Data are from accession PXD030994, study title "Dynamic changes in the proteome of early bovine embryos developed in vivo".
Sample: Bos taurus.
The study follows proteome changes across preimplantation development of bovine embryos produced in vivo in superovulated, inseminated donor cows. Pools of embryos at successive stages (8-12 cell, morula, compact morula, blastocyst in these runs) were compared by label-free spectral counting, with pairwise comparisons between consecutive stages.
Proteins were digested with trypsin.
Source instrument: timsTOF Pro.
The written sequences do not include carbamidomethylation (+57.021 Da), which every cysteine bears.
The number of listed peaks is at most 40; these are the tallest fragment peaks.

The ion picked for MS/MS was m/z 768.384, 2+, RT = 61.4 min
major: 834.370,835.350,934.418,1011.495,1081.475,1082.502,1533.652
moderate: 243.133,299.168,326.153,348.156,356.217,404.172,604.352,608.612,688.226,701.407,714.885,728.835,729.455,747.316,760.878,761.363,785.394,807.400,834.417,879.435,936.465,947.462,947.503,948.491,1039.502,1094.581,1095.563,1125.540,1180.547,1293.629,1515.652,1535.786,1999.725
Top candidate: LEIVFVSSDQDQR
Confidence: 0.90
PTMs: none; Calculated monoisotopic mass: 1534.7627 Da; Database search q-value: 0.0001; Source protein: Nucleoredoxin (NXN, A6QLU8); Position in protein: 86-98; Organism: Bos taurus; Observed mass: 1534.753 Da; Order taken from the database: L1-E2, S7-R13
Fragment assignments: 835.350 (y7), 934.418 (y8), 1081.475 (y9), 1180.547 (y10), 356.217 (b3), 243.133 (b2), 701.407 (b6), 1293.629 (y11)